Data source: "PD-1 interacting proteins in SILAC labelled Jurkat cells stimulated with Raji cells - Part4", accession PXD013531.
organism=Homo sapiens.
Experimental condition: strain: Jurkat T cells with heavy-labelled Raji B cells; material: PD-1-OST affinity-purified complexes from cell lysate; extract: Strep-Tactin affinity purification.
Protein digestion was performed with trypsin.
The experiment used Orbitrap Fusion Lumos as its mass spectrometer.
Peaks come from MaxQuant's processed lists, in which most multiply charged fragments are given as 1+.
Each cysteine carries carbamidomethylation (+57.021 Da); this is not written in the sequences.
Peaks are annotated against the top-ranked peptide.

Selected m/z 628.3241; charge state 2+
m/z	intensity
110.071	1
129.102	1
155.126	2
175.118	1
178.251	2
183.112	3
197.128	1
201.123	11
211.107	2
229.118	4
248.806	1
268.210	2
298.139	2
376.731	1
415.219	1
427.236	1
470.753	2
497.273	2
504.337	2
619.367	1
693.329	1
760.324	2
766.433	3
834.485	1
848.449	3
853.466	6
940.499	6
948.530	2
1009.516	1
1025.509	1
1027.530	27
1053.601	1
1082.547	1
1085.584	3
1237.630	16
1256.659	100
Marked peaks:
155.13	y1+
268.21	y2+
504.34	y4+
619.37	y5+
766.43	y6+
853.47	y7+
427.24	y7++
940.50	y8+
470.75	y8++
1027.53	y9+
229.12	b2+
1009.52	y9-H2O+
211.11	b2-H2O+
298.14	b3-H2O+
201.12	a2+
110.07	imm. H
Assignment: EVSSSFDHVIK[+8.0142]
Conf.: almost certain
Mods: a heavy SILAC label on K11
Elemental formula: C49[13C]6H86N12[15N]2O19
Organism: Homo sapiens
Measured neutral mass: 1254.634 Da